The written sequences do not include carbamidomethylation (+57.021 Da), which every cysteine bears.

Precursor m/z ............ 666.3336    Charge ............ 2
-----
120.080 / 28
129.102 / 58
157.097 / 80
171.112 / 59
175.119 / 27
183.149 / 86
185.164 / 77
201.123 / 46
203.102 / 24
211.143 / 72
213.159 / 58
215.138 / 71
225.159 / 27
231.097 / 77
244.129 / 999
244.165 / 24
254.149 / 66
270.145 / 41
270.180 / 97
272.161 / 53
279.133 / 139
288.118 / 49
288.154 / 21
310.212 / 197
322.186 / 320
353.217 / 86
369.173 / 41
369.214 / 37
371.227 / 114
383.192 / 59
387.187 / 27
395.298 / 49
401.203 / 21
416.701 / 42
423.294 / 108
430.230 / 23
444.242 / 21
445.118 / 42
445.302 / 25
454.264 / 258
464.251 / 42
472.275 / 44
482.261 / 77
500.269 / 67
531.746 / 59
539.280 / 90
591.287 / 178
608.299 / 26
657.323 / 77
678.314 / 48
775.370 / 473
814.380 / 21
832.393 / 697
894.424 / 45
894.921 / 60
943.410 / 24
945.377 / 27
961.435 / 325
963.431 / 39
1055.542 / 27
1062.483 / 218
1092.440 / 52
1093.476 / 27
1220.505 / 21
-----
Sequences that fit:
* VGLTEGPSPGDFR 0.99
PTMs: none
Theoretical neutral mass: 1330.6517 Da
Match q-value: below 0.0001
Cleavage: one end was not made by the enzyme
Order not shown by the fragments: V1-G2, P9-D11
Annotation:
imm(F): 120.080
a2: 129.102
b2: 157.097
GL internal: 171.112
y1: 175.119
TE-CO internal: 203.102
LT internal: 215.138
TE internal: 231.097
GLT-H2O internal: 254.149
b3: 270.180
GLT internal: 272.161
TEG internal: 288.118
y2: 322.186
b4-H2O: 353.217
b4: 371.227
GLTE internal: 401.203
y8++: 416.701
a5: 472.275
b5-H2O: 482.261
b5: 500.269
y10++: 531.746
b6-H2O: 539.280
y5: 591.287
prec-H2O++: 657.323
y6: 678.314
y7: 775.370
y8-H2O: 814.380
y8: 832.393
y9: 961.435
y10: 1062.483

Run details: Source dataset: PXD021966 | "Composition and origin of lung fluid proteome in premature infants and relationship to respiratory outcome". In terms of species, the sample is from Homo sapiens. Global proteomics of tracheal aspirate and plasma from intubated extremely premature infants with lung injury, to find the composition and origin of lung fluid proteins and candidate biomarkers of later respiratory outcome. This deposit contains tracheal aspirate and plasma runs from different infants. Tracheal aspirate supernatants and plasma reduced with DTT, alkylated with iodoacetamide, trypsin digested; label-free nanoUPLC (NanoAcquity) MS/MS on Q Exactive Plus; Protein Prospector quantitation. Sample details: material: tracheal aspirate; clinical group: intubated premature infant with lung injury. The protein sample was treated with trypsin for digestion. Fragmentation method: HCD.